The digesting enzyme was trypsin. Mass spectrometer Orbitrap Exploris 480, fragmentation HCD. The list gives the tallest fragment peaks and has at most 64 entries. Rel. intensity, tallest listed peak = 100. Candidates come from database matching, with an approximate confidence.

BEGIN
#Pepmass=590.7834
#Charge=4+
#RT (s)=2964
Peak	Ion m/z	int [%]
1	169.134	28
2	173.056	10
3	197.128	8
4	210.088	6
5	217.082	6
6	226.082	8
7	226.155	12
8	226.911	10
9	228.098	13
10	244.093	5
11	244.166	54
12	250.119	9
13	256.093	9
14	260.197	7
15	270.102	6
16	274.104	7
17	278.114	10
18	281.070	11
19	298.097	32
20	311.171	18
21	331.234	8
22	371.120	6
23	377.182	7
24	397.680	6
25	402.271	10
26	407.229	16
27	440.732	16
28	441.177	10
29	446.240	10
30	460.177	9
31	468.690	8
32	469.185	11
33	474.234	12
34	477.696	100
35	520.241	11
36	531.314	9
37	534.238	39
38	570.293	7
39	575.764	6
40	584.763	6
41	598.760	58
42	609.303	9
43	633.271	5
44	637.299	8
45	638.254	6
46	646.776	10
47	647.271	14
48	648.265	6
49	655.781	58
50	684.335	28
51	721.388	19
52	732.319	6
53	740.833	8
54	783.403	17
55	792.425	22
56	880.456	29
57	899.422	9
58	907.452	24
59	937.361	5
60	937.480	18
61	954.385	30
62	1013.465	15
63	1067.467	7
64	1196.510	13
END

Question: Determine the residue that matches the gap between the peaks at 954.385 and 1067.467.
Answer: The match is leucine or isoleucine (L/I): gap 113.082, residue mass 113.084.

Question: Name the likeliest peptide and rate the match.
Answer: C[+57.0215]HGERQADIENLGPVNYYPK, 0.99

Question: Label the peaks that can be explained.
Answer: 244.166 [y2]; 407.229 [y3]; 570.293 [y4]; 684.335 [y5]; 783.403 [y6]; 880.456 [y7]; 440.732 [y7²⁺]; 937.480 [y8]; 298.097 [b2]; 954.385 [b8]; 477.696 [b8²⁺]; 1067.467 [b9]; 534.238 [b9²⁺]; 1196.510 [b10]; 598.760 [b10²⁺]; 655.781 [b11²⁺]; 740.833 [b13²⁺]; 226.155 [y2-H2O]; 937.361 [b8-NH3]; 468.690 [b8-H2O²⁺]; 469.185 [b8-NH3²⁺]; 646.776 [b11-H2O²⁺]; 647.271 [b11-NH3²⁺]; 732.319 [b13-NH3²⁺]; 270.102 [a2]; 169.134 [internal PV-CO]; 197.128 [internal PV]; 226.082 [internal EN-H2O]; 244.093 [internal EN]; 250.119 [internal NY-CO]; 278.114 [internal NY]; 311.171 [internal PVN]; 377.182 [internal VNY]; 441.177 [internal NYY]; 474.234 [internal PVNY]; 637.299 [internal PVNYY]

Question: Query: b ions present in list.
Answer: b2, b8, b9, b10, b11 and b13.

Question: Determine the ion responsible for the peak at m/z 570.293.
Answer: m/z 570.293 is labelled y4, which refers to the last 4 residues (YYPK), charge 1+.

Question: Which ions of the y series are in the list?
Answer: y2, y3, y4, y5, y6, y7 and y8.